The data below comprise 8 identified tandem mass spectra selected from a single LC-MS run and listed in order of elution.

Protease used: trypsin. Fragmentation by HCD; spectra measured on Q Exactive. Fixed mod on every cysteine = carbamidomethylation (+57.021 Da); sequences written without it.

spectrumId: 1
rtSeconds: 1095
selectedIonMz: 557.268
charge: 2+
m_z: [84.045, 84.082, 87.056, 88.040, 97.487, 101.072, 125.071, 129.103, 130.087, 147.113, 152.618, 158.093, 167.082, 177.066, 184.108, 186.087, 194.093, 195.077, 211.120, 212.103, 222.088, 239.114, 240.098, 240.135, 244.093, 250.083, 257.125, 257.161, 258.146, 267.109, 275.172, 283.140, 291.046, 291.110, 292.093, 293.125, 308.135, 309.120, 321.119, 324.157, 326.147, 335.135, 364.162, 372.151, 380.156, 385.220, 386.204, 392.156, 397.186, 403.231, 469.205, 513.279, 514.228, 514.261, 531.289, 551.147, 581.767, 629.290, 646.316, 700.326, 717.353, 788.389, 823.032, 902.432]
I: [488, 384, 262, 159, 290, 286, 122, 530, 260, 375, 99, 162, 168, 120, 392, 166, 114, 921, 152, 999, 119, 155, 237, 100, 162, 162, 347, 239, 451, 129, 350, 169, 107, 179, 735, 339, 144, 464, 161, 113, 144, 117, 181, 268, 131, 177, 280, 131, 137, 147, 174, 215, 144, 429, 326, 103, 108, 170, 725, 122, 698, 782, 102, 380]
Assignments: y1 147.113, y2 275.172, y3 403.231, y4 531.289, y5 646.316, y6 717.353, y7 788.389, y8 902.432, b2 212.103, b3 326.147, b4 397.186, y1-H2O 129.103, y1-NH3 130.087, y2-H2O 257.161, y2-NH3 258.146, y3-H2O 385.220, y3-NH3 386.204, y4-H2O 513.279, y4-NH3 514.261, y5-NH3 629.290, y6-NH3 700.326, b2-H2O 194.093, b2-NH3 195.077, b3-H2O 308.135, b3-NH3 309.120, b4-NH3 380.156, a1 87.056, a2 184.108, internal NA-CO 158.093, internal NA 186.087, internal DQ 244.093, internal QQ 257.125, internal PNA 283.140, internal DQQ 372.151, internal PNAAD 469.205, imm. Q-NH3 84.045, imm. K-NH3 84.082, imm. D 88.040, imm. Q 101.072
Possible sequences:
#1 NPNAADQQQK - secure

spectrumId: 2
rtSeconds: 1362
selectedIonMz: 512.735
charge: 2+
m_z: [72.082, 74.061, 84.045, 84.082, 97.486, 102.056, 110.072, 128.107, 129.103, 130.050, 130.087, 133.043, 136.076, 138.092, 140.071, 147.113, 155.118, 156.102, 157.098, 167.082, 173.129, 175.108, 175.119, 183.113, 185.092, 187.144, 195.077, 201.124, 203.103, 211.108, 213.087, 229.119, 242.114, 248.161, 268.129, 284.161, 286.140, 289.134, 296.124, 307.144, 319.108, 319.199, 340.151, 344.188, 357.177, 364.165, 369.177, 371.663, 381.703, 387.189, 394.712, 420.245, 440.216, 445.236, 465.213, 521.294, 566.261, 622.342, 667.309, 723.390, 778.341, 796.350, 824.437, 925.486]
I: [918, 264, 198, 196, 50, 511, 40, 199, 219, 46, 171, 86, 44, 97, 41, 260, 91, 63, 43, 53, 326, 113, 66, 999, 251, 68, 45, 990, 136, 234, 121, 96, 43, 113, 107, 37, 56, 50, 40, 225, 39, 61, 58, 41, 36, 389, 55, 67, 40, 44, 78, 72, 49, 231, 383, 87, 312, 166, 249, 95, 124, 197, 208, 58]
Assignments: y1 147.113, y2 307.144, y3 364.165, y4 465.213, y5 566.261, y6 667.309, y7 796.350, b2 229.119, y1-H2O 129.103, y1-NH3 130.087, y2-H2O 289.134, y7-H2O 778.341, b2-H2O 211.108, b3-H2O 340.151, a1 102.056, a2 201.124, internal TT-CO 175.108, internal TT-H2O 185.092, internal TT 203.103, internal TGC 319.108, imm. V 72.082, imm. T 74.061, imm. E-H2O 84.045, imm. K-NH3 84.082, imm. C(cam) 133.043
Possible sequences:
#1 EVETTTGCK - secure

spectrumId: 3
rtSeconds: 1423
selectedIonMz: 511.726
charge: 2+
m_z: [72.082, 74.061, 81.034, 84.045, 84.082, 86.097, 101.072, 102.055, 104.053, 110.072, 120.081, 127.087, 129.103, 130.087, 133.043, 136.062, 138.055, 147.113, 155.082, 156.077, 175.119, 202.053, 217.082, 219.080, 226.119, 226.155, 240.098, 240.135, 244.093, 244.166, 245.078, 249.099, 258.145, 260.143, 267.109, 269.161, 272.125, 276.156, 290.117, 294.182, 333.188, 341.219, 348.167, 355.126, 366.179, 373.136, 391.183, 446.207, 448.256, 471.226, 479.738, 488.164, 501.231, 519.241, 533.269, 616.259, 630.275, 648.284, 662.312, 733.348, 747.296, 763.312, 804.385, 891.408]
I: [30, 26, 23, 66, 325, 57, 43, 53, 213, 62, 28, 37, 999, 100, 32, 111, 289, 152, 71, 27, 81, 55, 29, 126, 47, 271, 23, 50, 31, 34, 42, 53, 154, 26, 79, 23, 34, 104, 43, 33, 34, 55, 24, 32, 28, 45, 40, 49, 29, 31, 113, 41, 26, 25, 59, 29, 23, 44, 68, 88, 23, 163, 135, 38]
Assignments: y1 147.113, y2 276.156, y3 391.183, y4 519.241, y5 648.284, y6 763.312, y7 891.408, y7^2 446.207, b2 260.143, b6 747.296, y1-H2O 129.103, y1-NH3 130.087, y2-H2O 258.145, y4-H2O 501.231, y5-H2O 630.275, internal DEQ-H2O 355.126, internal DEQ 373.136, internal DEQD 488.164, imm. E-H2O 84.045, imm. K-NH3 84.082, imm. Q 101.072, imm. E 102.055, imm. M 104.053
Possible sequences:
#1 MKDEQDEK - secure

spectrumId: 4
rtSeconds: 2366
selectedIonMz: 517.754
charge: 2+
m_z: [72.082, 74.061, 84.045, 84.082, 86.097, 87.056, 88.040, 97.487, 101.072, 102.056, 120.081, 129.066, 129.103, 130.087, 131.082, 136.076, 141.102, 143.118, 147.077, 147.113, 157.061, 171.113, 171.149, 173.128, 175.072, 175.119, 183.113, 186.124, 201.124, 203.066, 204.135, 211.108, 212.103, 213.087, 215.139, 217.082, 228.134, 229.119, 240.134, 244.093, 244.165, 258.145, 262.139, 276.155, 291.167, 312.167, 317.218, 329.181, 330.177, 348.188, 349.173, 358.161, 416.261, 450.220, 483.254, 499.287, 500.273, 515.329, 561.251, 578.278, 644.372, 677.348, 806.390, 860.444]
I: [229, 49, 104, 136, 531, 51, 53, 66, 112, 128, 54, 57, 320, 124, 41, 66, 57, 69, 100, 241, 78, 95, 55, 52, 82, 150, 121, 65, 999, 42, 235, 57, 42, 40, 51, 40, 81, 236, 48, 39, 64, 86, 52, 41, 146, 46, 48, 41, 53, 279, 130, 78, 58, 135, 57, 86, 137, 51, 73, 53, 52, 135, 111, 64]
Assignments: y1 147.113, y2 262.139, y3 349.173, y4 450.220, y5 578.278, y6 677.348, y7 806.390, b2 229.119, b3 358.161, y1-H2O 129.103, y1-NH3 130.087, y5-NH3 561.251, b2-H2O 211.108, a1 88.040, a2 201.124, internal SD-CO 175.072, internal SD 203.066, internal VQ 228.134, internal VQT 329.181, imm. V 72.082, imm. T 74.061, imm. E-H2O 84.045, imm. K-NH3 84.082, imm. L/I 86.097, imm. Q 101.072, imm. E 102.056
Possible sequences:
#1 DLEVQTSDK - secure

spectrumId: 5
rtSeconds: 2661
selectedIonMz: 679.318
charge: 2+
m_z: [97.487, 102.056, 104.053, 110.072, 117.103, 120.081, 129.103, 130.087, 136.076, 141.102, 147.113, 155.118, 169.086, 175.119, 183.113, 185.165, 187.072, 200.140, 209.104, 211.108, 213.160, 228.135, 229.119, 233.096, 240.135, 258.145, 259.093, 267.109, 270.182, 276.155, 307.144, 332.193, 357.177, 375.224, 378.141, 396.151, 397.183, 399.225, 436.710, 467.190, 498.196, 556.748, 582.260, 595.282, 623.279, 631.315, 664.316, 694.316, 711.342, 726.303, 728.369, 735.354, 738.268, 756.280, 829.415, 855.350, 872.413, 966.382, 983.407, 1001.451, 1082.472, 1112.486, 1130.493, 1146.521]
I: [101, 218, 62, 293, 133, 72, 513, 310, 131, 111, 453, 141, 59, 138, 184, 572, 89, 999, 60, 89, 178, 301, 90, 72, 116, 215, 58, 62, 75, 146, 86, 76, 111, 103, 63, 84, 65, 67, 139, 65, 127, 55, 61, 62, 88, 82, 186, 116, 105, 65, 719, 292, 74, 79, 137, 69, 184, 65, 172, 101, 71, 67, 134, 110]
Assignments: y1 147.113, y2 276.155, y3 375.224, y6 664.316, y7 735.354, y8 872.413, y8^2 436.710, y9 1001.451, y10 1130.493, b2 228.135, b3 357.177, b5 623.279, b6 694.316, b9 983.407, b10 1082.472, y1-H2O 129.103, y1-NH3 130.087, y2-H2O 258.145, y10-H2O 1112.486, y10-H2O^2 556.748, b2-NH3 211.108, b9-NH3 966.382, a2 200.140, a5 595.282, internal HA 209.104, internal VE 229.119, internal EE 259.093, internal EH 267.109, internal EEH-H2O 378.141, internal EEH 396.151, internal EEHA 467.190, imm. E 102.056, imm. H 110.072
Possible sequences:
#1 NIEEHASSDVEK - secure

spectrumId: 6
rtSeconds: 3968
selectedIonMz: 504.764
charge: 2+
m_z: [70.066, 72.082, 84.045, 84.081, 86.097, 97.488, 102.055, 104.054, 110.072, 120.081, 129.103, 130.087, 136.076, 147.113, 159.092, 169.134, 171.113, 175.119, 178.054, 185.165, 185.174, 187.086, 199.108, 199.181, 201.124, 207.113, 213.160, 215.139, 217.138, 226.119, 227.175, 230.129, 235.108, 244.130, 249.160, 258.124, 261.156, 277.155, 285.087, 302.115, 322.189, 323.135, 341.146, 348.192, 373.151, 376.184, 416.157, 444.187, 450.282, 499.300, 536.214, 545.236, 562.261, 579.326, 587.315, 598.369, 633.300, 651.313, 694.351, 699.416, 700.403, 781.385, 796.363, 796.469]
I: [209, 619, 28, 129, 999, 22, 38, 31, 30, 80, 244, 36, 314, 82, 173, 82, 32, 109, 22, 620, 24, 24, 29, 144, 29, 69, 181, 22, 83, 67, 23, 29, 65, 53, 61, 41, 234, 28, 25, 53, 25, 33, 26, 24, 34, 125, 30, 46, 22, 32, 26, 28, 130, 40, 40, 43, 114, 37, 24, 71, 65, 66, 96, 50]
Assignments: y1 147.113, y2 261.156, y3 376.184, y4 562.261, y5 633.300, y6 796.363, b2 213.160, y1-H2O 129.103, y1-NH3 130.087, y2-NH3 244.130, y4-NH3 545.236, a2 185.165, internal YA-CO 207.113, internal AW-CO 230.129, internal YA 235.108, internal LY-CO 249.160, internal AW 258.124, internal LY 277.155, internal WD 302.115, internal LYA 348.192, internal AWD 373.151, internal WDN 416.157, internal YAWD 536.214, imm. V 72.082, imm. K-NH3 84.081, imm. L/I 86.097, imm. Y 136.076, imm. W 159.092
Possible sequences:
#1 VLYAWDNK - probable

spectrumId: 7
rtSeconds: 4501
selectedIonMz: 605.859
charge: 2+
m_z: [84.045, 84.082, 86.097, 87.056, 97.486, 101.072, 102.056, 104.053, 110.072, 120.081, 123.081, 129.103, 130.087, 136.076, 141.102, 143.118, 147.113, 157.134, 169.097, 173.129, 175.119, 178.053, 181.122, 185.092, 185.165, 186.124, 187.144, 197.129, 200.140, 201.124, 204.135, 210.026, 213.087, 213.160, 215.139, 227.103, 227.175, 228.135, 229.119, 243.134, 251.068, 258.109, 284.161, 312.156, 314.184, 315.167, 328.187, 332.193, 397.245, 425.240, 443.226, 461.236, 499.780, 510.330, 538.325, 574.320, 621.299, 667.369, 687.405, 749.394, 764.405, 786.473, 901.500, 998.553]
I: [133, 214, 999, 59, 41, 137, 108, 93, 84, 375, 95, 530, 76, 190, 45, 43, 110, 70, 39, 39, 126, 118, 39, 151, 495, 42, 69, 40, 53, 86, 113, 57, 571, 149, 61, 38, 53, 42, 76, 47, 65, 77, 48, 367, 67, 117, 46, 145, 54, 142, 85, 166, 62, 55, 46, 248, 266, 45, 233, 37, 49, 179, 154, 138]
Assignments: y1 147.113, y2 204.135, y3 332.193, y4 461.236, y5 574.320, y6 687.405, y7 786.473, y8 901.500, y9 998.553, y9^2 499.780, b2 213.160, b4 425.240, y1-H2O 129.103, y1-NH3 130.087, y2-H2O 186.124, y3-H2O 314.184, y3-NH3 315.167, y4-H2O 443.226, a2 185.165, a4 397.245, internal PD-CO 185.092, internal VP 197.129, internal PD 213.087, internal LE-CO 215.139, internal LL 227.175, internal LE 243.134, internal EQ 258.109, internal VPD 312.156, internal DVL 328.187, internal PDVLL 538.325, internal PDVLLE 667.369, imm. E-H2O 84.045, imm. K-NH3 84.082, imm. L/I 86.097, imm. Q 101.072, imm. E 102.056
Possible sequences:
#1 IVPDVLLEQGK - secure

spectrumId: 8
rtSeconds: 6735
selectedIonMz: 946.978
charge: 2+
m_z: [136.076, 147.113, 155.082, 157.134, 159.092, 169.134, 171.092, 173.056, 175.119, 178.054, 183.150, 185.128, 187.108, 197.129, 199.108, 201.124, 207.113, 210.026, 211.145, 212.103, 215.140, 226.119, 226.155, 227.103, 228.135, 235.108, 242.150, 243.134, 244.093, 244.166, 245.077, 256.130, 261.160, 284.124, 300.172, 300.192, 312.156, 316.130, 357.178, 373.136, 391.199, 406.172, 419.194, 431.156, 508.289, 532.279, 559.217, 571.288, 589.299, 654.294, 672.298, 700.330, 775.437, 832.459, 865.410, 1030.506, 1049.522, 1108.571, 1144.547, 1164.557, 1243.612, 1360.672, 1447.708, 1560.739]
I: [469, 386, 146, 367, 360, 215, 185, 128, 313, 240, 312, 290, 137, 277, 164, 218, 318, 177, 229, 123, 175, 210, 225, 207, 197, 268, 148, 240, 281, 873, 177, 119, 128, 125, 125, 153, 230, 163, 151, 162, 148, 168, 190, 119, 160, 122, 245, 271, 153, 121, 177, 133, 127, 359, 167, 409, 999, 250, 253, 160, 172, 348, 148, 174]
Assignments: y1 147.113, y2 244.166, y7 775.437, y8 832.459, y10 1108.571, b2 185.128, b3 242.150, b4 357.178, b6 672.298, y2-H2O 226.155, b6-H2O 654.294, a2 157.134, internal GPG 212.103, internal AGD 244.093, internal PGT 256.130, internal EGP 284.124, internal AGDE 373.136, internal PGTY 419.194, internal DEW 431.156, internal PGTYI 532.279, imm. Y 136.076, imm. W 159.092
Possible sequences:
#1 IAGDEWLFEGPGTYIPK - secure